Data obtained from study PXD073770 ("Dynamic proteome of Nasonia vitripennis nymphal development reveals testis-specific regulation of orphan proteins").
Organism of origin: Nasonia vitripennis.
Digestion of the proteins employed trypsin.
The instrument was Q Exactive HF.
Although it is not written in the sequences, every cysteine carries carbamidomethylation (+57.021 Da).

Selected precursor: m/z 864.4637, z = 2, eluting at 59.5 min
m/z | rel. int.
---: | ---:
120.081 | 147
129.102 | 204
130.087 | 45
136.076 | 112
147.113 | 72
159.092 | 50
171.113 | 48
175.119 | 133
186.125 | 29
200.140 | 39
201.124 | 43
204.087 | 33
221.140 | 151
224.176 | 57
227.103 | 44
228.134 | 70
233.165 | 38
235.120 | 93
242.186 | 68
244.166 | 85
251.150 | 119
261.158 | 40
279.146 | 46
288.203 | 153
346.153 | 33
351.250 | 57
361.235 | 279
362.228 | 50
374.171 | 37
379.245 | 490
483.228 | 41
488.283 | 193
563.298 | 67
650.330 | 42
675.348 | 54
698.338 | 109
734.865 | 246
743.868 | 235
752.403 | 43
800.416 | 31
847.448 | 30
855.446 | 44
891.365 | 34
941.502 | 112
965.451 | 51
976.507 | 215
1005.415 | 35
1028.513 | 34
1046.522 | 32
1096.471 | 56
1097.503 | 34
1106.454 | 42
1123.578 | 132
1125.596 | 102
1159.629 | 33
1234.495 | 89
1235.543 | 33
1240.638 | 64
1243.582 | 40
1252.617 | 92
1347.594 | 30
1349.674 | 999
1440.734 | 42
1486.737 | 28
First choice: KLHPEFPYIDAEIR, 99%
Modifications: none
Elemental formula: C81H122N20O22
Theoretical neutral mass: 1726.9043 Da
Bond coverage: 10 of 13
Source protein: Glycerol-3-phosphate dehydrogenase (100113822, A0A7M7QC69)
Position in protein: 514-527
Species: Nasonia vitripennis
Neutral mass: 1726.913 Da
Ion assignments:
175.119	y1
288.203	y2
488.283	y4
976.507	y8
1123.578	y9
1252.617	y10
1349.674	y11
675.348	y11++
1486.737	y12
743.868	y12++
800.416	y13++
242.186	b2
379.245	b3
752.403	b6
1125.596	b9
563.298	b9++
1240.638	b10
1440.734	b12
734.865	y12-H2O++
224.176	b2-H2O
361.235	b3-H2O
351.250	a3
855.446	precursor-H2O++
227.103	internal-PE
235.120	internal-HP
251.150	internal-LH
374.171	internal-PEF
120.081	imm F
136.076	imm Y